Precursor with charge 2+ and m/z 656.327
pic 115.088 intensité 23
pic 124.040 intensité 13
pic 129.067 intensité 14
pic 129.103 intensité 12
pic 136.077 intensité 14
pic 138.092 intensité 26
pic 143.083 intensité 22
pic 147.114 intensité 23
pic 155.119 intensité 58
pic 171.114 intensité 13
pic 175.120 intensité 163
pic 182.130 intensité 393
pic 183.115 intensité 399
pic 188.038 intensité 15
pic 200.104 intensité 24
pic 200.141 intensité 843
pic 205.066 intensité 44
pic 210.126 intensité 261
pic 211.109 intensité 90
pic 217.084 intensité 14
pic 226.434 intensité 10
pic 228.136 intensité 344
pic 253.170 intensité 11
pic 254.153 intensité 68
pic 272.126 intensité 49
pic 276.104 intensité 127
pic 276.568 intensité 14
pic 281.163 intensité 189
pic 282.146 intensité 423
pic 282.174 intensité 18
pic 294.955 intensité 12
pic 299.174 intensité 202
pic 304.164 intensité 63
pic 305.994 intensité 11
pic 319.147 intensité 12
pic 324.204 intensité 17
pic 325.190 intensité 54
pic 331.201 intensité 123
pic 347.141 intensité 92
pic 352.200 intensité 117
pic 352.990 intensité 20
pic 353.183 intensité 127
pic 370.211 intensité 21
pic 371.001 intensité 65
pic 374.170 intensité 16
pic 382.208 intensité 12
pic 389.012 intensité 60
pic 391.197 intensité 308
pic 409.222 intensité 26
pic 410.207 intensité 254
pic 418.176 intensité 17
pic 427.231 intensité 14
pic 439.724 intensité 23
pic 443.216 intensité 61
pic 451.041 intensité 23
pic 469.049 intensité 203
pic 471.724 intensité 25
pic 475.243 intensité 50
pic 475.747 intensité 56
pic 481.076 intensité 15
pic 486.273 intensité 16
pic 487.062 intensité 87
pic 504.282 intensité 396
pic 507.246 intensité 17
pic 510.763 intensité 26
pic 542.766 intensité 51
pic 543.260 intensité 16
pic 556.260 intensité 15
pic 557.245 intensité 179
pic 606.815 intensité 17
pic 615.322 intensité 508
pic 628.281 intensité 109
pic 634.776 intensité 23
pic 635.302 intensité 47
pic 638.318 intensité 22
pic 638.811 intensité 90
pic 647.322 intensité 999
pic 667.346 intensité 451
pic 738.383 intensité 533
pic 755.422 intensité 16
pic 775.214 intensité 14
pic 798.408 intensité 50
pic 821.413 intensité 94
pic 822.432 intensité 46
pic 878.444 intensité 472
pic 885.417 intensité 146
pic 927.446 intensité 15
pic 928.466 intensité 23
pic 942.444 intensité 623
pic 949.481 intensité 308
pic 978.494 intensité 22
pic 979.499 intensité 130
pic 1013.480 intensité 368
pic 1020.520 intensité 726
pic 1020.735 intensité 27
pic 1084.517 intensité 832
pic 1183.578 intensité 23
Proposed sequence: QVAAGM[Oxidation]AYLSER, 0.99
Modified residues: oxidation on M6; Calculated mass: 1310.6289 Da; Share of listed intensity explained: 78%; Bond coverage: 11 of 11; Protein: Muscle, skeletal receptor tyrosine-protein kinase (MUSK, O15146); Protein's organism: Homo sapiens; Observed mass: 1310.639 Da
Peak identities: [(115.088, "int AA-28"), (129.067, "int AG"), (136.077, "imm(Y)"), (143.083, "int AA"), (171.114, "int VA"), (175.120, "y(1)"), (200.104, "int AAG"), (200.141, "a(2)"), (205.066, "int GM[Oxidation]"), (210.126, "b(2)-18"), (211.109, "b(2)-17"), (217.084, "int SE"), (228.136, "b(2)"), (276.104, "int AGM[Oxidation]"), (281.163, "b(3)-18"), (282.146, "b(3)-17"), (299.174, "b(3)"), (304.164, "y(2)"), (347.141, "int AAGM[Oxidation]"), (352.200, "b(4)-18"), (353.183, "b(4)-17"), (370.211, "b(4)"), (374.170, "y(3)-17"), (391.197, "y(3)"), (409.222, "b(5)-18"), (410.207, "b(5)-17"), (427.231, "b(5)"), (439.724, "y(8)-64^2"), (443.216, "y(7)^2"), (471.724, "y(8)^2"), (475.243, "y(9)-64^2"), (475.747, "y(9)-64^2 iso1"), (486.273, "y(4)-18"), (504.282, "y(4)"), (507.246, "y(9)^2"), (510.763, "y(10)-64^2"), (542.766, "y(10)^2"), (556.260, "b(6)-18"), (557.245, "b(6)-17"), (628.281, "b(7)-17"), (647.322, "p-18^2"), (667.346, "y(5)"), (738.383, "y(6)"), (878.444, "y(8)-64"), (885.417, "y(7)"), (942.444, "y(8)"), (949.481, "y(9)-64"), (1013.480, "y(9)"), (1020.520, "y(10)-64"), (1084.517, "y(10)"), (1183.578, "y(11)")]

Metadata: The sample was obtained from Homo sapiens. Enzymatic digestion was performed using trypsin. MS2 fragmentation method: HCD.